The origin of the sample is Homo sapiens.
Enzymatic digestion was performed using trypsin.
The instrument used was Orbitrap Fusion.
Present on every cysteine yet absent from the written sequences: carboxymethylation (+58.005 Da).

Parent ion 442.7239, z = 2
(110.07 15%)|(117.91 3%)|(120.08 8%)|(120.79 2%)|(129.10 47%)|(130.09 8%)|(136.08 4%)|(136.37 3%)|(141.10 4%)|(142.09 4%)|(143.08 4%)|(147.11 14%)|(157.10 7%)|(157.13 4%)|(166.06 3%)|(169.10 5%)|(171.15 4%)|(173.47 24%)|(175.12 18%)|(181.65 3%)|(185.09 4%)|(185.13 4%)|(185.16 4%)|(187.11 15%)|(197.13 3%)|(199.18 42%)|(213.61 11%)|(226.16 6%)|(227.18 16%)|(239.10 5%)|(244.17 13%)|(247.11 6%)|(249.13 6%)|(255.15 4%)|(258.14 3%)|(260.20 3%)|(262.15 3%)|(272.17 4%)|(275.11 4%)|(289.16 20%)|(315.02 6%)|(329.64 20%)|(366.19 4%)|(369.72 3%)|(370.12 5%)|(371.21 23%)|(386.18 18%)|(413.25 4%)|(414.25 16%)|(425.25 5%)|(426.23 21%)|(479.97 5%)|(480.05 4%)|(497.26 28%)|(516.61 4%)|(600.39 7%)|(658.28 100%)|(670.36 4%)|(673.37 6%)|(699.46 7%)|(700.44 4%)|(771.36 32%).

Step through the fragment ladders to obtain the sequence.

Charge 2+ and m/z 442.7239 put the neutral mass of the precursor at 883.433 Da.

y ions, from the C-terminus, starting at water plus a proton (19.018):
y1 175.12: +156.10 = R
y? 289.16: +114.04 = maybe N, or G + G
y? 426.23: +137.07 = H
y? 497.26: +71.03 = A
y? 658.28: +161.02 = C(+58.01)
y? 771.36: +113.08 = L/I
Remaining mass between the last y ion and MH+: 113.08 = L/I

These steps get as far as LLCAH[114.04]R, leaving the gaps open. L stands for leucine or isoleucine, which have the same mass.

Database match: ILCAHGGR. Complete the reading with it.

The gap of 114.04 is GG, calculated 114.043.
Its calculated mass is 883.433 Da, and the precursor gives 883.433.

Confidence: 99%
Annotated peaks:
- 658.28: y6
- 199.18: a2
- 771.36: y7
- 497.26: y5
- 426.23: y4
- 289.16: y3
- 329.64: y6^2+
- 386.18: y7^2+
- 175.12: y1
- 227.18: b2
- 110.07: imm. H
- 213.61: y4^2+
- 249.13: y5^2+
- 247.11: internal LC-CO
- 370.12: internal CAH
- 275.11: internal LC